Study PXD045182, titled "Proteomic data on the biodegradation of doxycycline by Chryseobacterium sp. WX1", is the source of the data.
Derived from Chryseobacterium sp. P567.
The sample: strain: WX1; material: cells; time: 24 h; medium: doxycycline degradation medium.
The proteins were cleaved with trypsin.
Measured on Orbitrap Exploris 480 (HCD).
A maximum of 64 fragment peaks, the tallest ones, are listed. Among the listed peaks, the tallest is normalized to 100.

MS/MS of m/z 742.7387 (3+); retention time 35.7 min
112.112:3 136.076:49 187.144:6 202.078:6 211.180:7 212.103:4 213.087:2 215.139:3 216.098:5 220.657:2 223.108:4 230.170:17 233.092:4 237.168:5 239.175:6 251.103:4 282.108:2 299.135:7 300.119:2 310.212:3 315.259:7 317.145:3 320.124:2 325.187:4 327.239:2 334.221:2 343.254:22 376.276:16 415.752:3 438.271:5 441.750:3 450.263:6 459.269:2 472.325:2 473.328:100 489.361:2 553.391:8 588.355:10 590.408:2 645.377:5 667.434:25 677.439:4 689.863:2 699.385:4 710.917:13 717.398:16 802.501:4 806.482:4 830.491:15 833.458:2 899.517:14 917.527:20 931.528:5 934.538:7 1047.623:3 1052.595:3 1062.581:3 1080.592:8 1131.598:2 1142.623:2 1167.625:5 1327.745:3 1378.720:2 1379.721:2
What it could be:
1. (+229.16)-IPLNYSYSQTIEDPK(+229.16) (secure, 99%)
Modified residues: a TMT 6/10/11-plex tag on the N-terminus and a TMT 6/10/11-plex tag on K15
Molecular formula: C96[13C]8H162N20[15N]2O31
Error: -1.9 ppm
Explained intensity: 78%
Backbone bonds with an ion: 12 of 14
Measured neutral mass: 2225.194 Da
Peak labels: 376.276 is y1+, 473.328 is y2+, 237.168 is y2++, 588.355 is y3+, 717.398 is y4+, 931.528 is y6+, 343.254 is b1+, 553.391 is b3+, 667.434 is b4+, 830.491 is b5+, 917.527 is b6+, 1080.592 is b7+, 1167.625 is b8+, 699.385 is y4-H2O+, 899.517 is b6-H2O+, 1062.581 is b7-H2O+, 1378.720 is b10-H2O+, 315.259 is a1+, 802.501 is a5+, 1052.595 is a7+, 187.144 is int(TI-CO), 213.087 is int(DP), 215.139 is int(TI), 216.098 is int(SQ), 223.108 is int(YS-CO), 233.092 is int(YS-H2O), 251.103 is int(YS), 299.135 is int(SQT-H2O), 317.145 is int(SQT), 325.187 is int(PLN), 136.076 is immonium Y, 230.170 is tag ion, 1379.721 is b10-H2O+ isotope